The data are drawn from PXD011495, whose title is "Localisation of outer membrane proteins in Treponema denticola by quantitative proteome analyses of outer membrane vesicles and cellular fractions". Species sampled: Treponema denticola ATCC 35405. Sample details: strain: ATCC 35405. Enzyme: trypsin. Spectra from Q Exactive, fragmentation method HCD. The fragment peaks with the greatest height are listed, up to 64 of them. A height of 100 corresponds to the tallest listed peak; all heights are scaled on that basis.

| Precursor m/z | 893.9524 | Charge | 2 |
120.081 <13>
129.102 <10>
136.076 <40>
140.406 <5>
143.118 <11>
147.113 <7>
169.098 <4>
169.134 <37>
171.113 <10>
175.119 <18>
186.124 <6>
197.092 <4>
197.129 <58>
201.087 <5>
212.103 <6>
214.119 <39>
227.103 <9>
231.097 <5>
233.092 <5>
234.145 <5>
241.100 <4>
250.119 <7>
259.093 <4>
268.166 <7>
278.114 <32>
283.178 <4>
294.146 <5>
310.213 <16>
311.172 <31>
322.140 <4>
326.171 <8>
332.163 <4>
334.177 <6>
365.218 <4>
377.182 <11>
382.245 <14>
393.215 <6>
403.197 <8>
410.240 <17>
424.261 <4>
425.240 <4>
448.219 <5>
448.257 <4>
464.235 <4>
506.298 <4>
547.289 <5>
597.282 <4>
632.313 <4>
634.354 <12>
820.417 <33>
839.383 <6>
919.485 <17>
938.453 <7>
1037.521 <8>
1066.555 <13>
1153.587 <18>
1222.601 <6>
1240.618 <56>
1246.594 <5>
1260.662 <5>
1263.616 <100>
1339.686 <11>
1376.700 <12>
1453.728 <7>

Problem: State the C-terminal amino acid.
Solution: That is arginine (R).

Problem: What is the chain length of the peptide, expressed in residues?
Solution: 17 residues long.

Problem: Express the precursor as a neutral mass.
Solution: Subtract 1.00728 from the m/z and multiply the result by 2: 1785.890 Da.

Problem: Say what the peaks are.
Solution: 120.081: F immonium; 136.076: Y immonium; 143.118: a2; 171.113: b2; 175.119: y1; 322.140: int. SSF; 334.177: b3; 377.182: int. VYN; 448.219: b4; 547.289: b5; 634.354: y6; 820.417: y8; 919.485: y9; 1066.555: y10; 1153.587: y11; 1222.601: y12-H2O; 1240.618: y12; 1339.686: y13; 1453.728: y14

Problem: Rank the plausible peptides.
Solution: AVYNVSSFVGESVSSVR
Conf.: 99%
Looks chimeric with: VNPVIPEVVNQVC(+57.02)YR/2 at m/z 893.47, with 214.119: b2; 311.172: b3; 410.240: b4; 597.282: y4; 839.383: y6; 938.453: y7; 1037.521: y8; 1263.616: y10; 1376.700: y11